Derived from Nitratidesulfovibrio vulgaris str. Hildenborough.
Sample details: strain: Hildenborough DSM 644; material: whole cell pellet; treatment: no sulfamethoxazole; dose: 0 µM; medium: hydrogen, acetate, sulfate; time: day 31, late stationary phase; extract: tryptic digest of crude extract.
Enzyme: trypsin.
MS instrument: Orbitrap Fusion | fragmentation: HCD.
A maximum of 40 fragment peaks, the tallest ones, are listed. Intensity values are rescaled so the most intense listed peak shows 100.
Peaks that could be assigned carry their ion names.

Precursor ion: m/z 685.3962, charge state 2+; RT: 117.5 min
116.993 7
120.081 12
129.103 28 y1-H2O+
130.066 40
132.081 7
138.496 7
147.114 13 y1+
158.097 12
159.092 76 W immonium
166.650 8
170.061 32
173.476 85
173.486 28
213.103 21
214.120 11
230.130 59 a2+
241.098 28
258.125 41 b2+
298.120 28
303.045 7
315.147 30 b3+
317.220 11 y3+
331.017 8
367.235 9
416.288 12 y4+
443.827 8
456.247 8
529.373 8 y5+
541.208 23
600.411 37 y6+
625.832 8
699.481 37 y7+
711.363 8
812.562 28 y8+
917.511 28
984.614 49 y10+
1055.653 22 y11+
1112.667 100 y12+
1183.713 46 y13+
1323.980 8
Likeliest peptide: WAGAGDIVALVGLK, 99%
Modifications: none; Theoretical neutral mass: 1368.7765 Da; Mass error: +1.0 ppm; Intensity explained: 57%; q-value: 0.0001; From protein: Elongation factor G (fusA, Q72CI3); Position in protein: 369-382; Taxon: Nitratidesulfovibrio vulgaris; Measured neutral mass: 1368.778 Da